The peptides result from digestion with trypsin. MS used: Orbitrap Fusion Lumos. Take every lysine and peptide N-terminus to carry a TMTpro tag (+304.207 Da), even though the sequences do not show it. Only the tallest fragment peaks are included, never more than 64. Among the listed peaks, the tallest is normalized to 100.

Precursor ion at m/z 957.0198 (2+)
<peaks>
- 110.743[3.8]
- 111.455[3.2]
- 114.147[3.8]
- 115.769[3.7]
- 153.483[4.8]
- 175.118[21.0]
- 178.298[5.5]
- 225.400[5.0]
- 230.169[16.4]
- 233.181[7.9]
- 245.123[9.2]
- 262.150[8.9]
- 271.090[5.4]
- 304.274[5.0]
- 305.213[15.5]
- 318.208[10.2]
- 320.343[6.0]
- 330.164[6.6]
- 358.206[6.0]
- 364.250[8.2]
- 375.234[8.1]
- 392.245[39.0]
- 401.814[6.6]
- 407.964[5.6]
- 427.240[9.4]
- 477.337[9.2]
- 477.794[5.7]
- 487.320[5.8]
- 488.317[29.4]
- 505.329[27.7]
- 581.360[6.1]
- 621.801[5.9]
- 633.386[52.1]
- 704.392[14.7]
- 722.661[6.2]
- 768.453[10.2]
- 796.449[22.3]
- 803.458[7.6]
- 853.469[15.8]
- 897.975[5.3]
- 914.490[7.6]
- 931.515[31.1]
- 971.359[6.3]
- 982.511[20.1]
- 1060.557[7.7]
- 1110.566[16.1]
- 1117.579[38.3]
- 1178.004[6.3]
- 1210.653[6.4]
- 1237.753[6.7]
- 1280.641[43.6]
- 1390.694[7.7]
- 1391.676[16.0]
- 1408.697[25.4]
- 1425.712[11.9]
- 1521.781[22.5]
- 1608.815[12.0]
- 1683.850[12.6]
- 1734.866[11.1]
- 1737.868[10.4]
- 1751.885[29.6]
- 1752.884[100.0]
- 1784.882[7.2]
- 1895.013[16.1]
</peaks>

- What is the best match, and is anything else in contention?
  SLQYGEQVSEILSR [0.99]

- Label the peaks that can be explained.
  633.386 (b3) | 1280.641 (y11) | 392.245 (b1) | 1117.579 (y10) | 931.515 (y8) | 488.317 (y4) | 505.329 (b2) | 1408.697 (y12) | 1521.781 (y13) | 796.449 (b4) | 175.118 (y1) | 982.511 (b6) | 1110.566 (b7) | 1391.676 (y12-NH3) | 853.469 (b5) | 305.213 (cleaved tag) | 704.392 (y6) | 1425.712 (b10) | 768.453 (a4) | 477.337 (a2) | 245.123 (y2-NH3) | 262.150 (y2) | 364.250 (a1) | 375.234 (y3) | 1060.557 (y9) | 1390.694 (y12-H2O) | 803.458 (y7) | 914.490 (y8-NH3) | 330.164 (int. SEI) | 358.206 (y3-NH3) | 487.320 (b2-H2O)

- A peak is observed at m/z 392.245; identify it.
  m/z: 392.245 | Ion: b1 | Description: the first residue (S), charge 1+

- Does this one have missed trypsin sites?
  There are none.

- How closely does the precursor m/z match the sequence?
  We calculate m/z 957.0186, so the error is +1.3 ppm.

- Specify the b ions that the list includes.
  b1, b2, b3, b4, b5, b6, b7 and b10.